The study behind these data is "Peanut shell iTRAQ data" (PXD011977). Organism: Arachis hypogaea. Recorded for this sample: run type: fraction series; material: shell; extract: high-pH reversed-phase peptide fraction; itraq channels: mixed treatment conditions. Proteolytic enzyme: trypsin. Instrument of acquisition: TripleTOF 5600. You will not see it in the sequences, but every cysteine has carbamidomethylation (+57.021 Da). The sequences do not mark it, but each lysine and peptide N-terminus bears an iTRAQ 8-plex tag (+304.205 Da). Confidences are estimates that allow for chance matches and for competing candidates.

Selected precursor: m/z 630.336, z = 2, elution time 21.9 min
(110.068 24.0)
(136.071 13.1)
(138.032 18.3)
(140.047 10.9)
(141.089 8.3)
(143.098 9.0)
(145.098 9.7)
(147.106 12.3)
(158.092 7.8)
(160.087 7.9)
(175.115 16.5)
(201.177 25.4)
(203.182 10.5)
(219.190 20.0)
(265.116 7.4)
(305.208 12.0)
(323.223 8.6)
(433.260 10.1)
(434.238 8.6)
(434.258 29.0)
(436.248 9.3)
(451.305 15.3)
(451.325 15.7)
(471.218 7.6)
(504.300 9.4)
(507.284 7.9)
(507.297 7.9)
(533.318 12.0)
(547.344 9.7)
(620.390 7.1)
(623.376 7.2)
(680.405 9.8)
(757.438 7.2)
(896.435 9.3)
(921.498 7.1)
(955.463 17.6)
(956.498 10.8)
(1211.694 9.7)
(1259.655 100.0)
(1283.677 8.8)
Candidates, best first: unidentified